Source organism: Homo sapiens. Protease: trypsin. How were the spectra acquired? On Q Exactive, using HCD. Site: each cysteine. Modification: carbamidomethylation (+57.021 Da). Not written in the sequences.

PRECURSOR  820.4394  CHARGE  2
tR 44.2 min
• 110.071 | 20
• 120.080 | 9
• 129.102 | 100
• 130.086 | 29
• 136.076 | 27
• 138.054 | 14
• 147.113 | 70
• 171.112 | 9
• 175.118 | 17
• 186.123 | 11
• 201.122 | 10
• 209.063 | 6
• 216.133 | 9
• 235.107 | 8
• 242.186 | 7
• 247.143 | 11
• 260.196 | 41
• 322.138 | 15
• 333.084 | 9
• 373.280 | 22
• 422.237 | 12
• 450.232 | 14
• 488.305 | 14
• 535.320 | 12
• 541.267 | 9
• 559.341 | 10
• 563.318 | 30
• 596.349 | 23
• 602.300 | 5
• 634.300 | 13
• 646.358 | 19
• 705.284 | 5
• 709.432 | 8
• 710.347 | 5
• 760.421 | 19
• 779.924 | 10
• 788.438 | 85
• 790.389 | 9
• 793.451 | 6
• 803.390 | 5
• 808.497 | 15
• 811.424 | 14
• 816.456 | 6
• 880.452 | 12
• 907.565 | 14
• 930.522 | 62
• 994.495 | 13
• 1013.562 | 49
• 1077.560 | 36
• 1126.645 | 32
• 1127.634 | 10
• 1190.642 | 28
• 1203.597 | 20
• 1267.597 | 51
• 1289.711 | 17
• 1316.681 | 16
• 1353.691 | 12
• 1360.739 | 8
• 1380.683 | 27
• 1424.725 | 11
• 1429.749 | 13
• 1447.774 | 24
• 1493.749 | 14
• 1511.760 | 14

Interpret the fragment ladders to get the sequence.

Precursor m/z = 820.4394, charge = 2+, neutral mass = 1638.864 Da.

y series, read from the C-terminus, beginning at water plus a proton (19.018):
y1 147.113: +128.095 = K
y2 260.196: +113.083 = L/I
y3 373.280: +113.084 = L/I
y4 488.305: +115.025 = D
y5 559.341: +71.036 = A
y7 760.421: +201.080 = tentatively N + S, order unknown
y9 930.522: +170.101 = tentatively A + V, or G + L/I, order unknown
y10 1077.560: +147.038 = M(+15.99)
y11 1190.642: +113.082 = L/I
y12 1353.691: +163.049 = Y
y13 1424.725: +71.034 = A
y14 1511.760: +87.035 = S
Remaining mass between the last y ion and MH+: 128.11 = K

b series, read from the N-terminus, starting from a proton (1.007):
b2 216.133: +215.126 = tentatively K + S, order unknown
b4 450.232: +234.099 = tentatively A + Y, or F + S, or H + P, order unknown
b5 563.318: +113.086 = L/I
b6 710.347: +147.029 = M(+15.99)
b8 880.452: +170.105 = tentatively A + V, or G + L/I, order unknown
b9 994.495: +114.043 = N
b 1267.597: +273.102 = tentatively C(+57.02) + L/I, or S + W, order unknown
b 1380.683: +113.086 = L/I
b 1493.749: +113.066 = L/I
Delta mass, final b ion to full peptide (MH+ minus water): 128.11 = K

The complement of y 559.341 lies 87.04 from b 994.495: S

Sequence with mass gaps: KSAYLM[+15.9949]<gap 170.105>NSADLLK. Mass does not tell L from I, so L stands for either.

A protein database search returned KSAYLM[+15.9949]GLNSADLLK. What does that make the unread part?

The gap of 170.105 is GL, calculated 170.106.
Total: 1638.865 Da calculated, 1638.864 Da from the precursor.

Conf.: confident, 99%
Fragment ions:
- y1-H2O+, 129.102
- y1-NH3+, 130.086
- imm. Y, 136.076
- y1+, 147.113
- internal GL, 171.112
- b2+, 216.133
- internal AY, 235.107
- y2-H2O+, 242.186
- y2+, 260.196
- internal SAY, 322.138
- y3+, 373.280
- a4+, 422.237
- b4+, 450.232
- y4+, 488.305
- a5+, 535.320
- b10++, 541.267
- y5+, 559.341
- b5+, 563.318
- b12++, 634.300
- b6+, 710.347
- y7+, 760.421
- precursor-CH4SO++, 788.438
- precursor-H2O++, 811.424
- b8-CH4SO+, 816.456
- b8+, 880.452
- y9+, 930.522
- b9+, 994.495
- y10-CH4SO+, 1013.562
- y10+, 1077.560
- y11-CH4SO+, 1126.645
- y11+, 1190.642
- b12-CH4SO+, 1203.597
- b12+, 1267.597
- y12-CH4SO+, 1289.711
- b13-CH4SO+, 1316.681
- y12+, 1353.691
- y13-CH4SO+, 1360.739
- b13+, 1380.683
- y13+, 1424.725
- y14-CH4SO+, 1447.774
- b14+, 1493.749
- y14+, 1511.760